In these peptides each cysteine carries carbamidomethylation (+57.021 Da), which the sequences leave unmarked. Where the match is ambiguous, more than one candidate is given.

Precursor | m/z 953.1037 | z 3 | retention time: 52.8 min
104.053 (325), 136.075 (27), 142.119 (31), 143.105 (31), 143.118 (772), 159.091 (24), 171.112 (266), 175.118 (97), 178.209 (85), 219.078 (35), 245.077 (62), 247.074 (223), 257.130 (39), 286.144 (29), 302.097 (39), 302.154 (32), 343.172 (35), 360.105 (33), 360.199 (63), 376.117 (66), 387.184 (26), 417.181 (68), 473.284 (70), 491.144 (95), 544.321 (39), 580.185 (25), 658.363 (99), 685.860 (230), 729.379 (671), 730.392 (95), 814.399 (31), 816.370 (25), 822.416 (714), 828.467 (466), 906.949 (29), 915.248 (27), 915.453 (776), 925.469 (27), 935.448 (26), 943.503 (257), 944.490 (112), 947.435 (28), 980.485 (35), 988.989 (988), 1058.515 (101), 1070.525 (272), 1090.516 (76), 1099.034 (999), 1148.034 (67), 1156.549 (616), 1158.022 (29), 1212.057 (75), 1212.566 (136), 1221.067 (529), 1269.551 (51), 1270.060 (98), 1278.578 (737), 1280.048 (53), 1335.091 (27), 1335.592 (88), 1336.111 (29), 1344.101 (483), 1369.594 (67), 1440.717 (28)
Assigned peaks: 175.12: y1 | 360.20: y3 | 473.28: y4 | 544.32: y5 | 658.36: y6 | 828.47: y8 | 943.50: y9 | 1058.52: y10 | 685.86: y13(2+) | 822.42: y15(2+) | 915.45: y16(2+) | 988.99: y17(2+) | 1070.53: y18(2+) | 1099.03: y19(2+) | 1156.55: y20(2+) | 1221.07: y21(2+) | 1278.58: y22(2+) | 1344.10: y23(2+) | 171.11: b2 | 302.15: b3 | 417.18: b4 | 343.17: y3-NH3 | 1440.72: y14-NH3 | 906.95: y16-NH3(2+) | 980.49: y17-NH3(2+) | 1090.52: y19-NH3(2+) | 1148.03: y20-NH3(2+) | 1212.06: y21-H2O(2+) | 1212.57: y21-NH3(2+) | 1270.06: y22-NH3(2+) | 1335.09: y23-H2O(2+) | 1335.59: y23-NH3(2+) | 1269.55: b23-NH3(2+) | 143.12: a2 | 947.44: precursor-NH3(3+) | 219.08: internal MD-CO | 245.08: internal DE | 247.07: internal MD | 286.14: internal DVA | 302.10: internal EDG | 360.11: internal DED | 376.12: internal MDE | 491.14: internal MDED | 104.05: imm(M) | 136.08: imm(Y) | 159.09: imm(W) | 944.49: y9+i | 1336.11: y23-NH3(2+)+i
Leading candidate: GIMDEDGYFWWSGRVDDVANALGQR
Conf.: almost certain
Could also be: none
Formula: C126H181N35O40S
Explained intensity: 89%
Bond coverage: 18 of 24
Measured neutral mass: 2856.289 Da

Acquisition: Experimental condition: run type: standard; material: synthetic tryptic peptide pool. Which instrument and fragmentation? Orbitrap Fusion ETD and HCD. Sample: chemically synthesised peptides.